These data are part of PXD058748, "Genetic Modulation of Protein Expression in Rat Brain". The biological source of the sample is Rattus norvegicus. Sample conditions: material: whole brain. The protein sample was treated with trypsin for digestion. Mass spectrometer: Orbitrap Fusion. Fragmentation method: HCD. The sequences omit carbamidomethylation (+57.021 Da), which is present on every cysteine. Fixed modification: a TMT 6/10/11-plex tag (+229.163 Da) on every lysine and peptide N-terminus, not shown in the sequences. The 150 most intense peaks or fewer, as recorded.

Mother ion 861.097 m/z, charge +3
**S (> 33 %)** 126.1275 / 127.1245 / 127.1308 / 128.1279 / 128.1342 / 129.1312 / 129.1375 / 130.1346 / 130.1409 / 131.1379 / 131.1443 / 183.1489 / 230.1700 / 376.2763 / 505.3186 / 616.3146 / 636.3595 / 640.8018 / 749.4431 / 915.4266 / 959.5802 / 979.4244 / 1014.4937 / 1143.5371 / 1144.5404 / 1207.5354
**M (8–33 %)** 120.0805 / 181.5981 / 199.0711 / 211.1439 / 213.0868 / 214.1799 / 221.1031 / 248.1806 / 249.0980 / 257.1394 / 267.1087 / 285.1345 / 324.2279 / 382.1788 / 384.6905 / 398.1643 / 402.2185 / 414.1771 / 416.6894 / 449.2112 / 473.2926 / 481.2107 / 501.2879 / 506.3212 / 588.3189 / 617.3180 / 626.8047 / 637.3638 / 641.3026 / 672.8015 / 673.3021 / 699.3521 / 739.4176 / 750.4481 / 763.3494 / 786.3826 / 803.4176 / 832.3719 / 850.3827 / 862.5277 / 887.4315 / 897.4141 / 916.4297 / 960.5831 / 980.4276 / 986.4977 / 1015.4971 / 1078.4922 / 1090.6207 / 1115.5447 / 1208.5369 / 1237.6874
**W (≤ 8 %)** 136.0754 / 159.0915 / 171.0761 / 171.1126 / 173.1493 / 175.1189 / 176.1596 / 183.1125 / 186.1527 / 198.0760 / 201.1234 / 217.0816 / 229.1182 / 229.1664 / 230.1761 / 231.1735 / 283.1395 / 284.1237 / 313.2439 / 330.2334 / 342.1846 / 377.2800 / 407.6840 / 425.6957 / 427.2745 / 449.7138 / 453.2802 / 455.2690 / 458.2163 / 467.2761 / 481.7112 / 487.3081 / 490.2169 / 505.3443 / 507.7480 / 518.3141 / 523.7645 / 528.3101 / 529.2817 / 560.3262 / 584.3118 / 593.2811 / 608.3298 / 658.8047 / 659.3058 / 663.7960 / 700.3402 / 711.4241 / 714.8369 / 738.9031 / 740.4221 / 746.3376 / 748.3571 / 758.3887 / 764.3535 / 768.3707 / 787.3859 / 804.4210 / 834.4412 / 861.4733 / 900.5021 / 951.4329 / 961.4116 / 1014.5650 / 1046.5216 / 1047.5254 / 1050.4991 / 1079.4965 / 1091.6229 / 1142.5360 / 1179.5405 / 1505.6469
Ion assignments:
120.0805	imm F
126.1275	reporter
127.1245	reporter
127.1308	reporter
128.1279	reporter
128.1342	reporter
129.1312	reporter
129.1375	reporter
130.1346	reporter
130.1409	reporter
131.1379	reporter
131.1443	reporter
183.1489	internal PI-CO
199.0711	internal SE-H2O
201.1234	internal EV-CO
211.1439	internal PI
217.0816	internal SE
229.1182	internal EV
230.1700	intact tag
231.1735	intact tag 13C
249.0980	internal EH-H2O
257.1394	internal HF-CO
267.1087	internal EH
285.1345	internal HF
324.2279	internal PIL
342.1846	internal MPI
376.2763	y1
377.2800	y1 13C
402.2185	b2
414.1771	internal EHF
455.2690	internal MPIL
473.2926	a3
487.3081	y2-H2O
501.2879	b3
505.3186	y2
506.3212	y2 13C
584.3118	internal PILME
588.3189	a4
616.3146	b4
617.3180	b4 13C
636.3595	y3
637.3638	y3 13C
663.7960	b10-H2O 2+
672.8015	b10 2+
673.3021	b10 2+ 13C
699.3521	b5-CH4SO
746.3376	b11 2+
749.4431	y4
750.4481	y4 13C
763.3494	b5
764.3535	b5 13C
786.3826	b6-CH4SO
787.3859	b6-CH4SO 13C
832.3719	b6-H2O
850.3827	b6
915.4266	b7-CH4SO
916.4297	b7-CH4SO 13C
951.4329	a7
959.5802	y6
960.5831	y6 13C
961.4116	b7-H2O
979.4244	b7
980.4276	b7 13C
1014.4937	b8-CH4SO
1015.4971	b8-CH4SO 13C
1050.4991	a8
1078.4922	b8
1079.4965	b8 13C
1090.6207	y7
1091.6229	y7 13C
1143.5371	b9-CH4SO
1144.5404	b9-CH4SO 13C
1179.5405	a9
1207.5354	b9
1208.5369	b9 13C
1237.6874	y8
Shortlist:
1. GDVDM[Oxidation]SEVEHFMPILMEK	secure, 99%
Modifications: oxidation on M5 | Bonds covered: 15 of 17 | Observed mass: 2580.269 Da | Order not shown by the fragments: G1-D2, P13-I14